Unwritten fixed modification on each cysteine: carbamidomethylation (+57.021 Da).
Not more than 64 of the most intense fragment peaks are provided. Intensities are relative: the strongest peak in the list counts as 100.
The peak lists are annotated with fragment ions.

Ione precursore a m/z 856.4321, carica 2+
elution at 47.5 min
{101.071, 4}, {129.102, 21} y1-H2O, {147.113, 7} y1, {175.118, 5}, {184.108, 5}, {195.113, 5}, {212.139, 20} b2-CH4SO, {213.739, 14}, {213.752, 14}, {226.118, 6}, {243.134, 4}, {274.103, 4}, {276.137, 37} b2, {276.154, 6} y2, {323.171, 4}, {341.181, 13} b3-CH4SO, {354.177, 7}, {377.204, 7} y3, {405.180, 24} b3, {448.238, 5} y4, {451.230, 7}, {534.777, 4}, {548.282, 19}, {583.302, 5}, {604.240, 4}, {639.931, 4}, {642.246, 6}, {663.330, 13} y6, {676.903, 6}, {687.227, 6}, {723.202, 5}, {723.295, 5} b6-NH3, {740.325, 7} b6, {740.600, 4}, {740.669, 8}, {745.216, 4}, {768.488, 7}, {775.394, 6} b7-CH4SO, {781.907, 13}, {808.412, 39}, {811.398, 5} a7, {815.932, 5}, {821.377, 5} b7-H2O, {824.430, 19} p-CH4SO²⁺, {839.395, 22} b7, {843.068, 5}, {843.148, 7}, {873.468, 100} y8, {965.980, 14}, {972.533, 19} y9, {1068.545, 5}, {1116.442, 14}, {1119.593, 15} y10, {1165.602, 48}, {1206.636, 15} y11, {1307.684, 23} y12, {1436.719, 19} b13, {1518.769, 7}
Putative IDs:
1. M[Oxidation]KETSFVPLNTATEK, probability 0.99
Theoretical neutral mass: 1710.8498 Da | Mass error: -0.1 ppm | Explained intensity: 56% | From protein: DNA polymerase eta (Polh, Q9JJN0) | Location: 492-506 | Organism: Mus musculus | Measured neutral mass: 1710.850 Da

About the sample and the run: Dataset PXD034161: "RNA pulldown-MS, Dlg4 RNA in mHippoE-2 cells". Species: Mus musculus. The study seeks RNA-binding proteins that prefer m6A-modified RNA, using a biotinylated RNA bait from a known m6A site in the Dlg4 (PSD-95) mRNA 3'-UTR. Lysates of a mouse hippocampal cell line were pulled down with m6A-RNA, unmodified A-RNA or no RNA, and the eluates were compared by proteomics. Conditions of this sample: strain: mHippoE-2; material: hippocampal cell line lysate; extract: RNA pulldown, streptavidin-agarose, biotin elution. Digestion was done with trypsin. The instrument in this experiment was Q Exactive HF.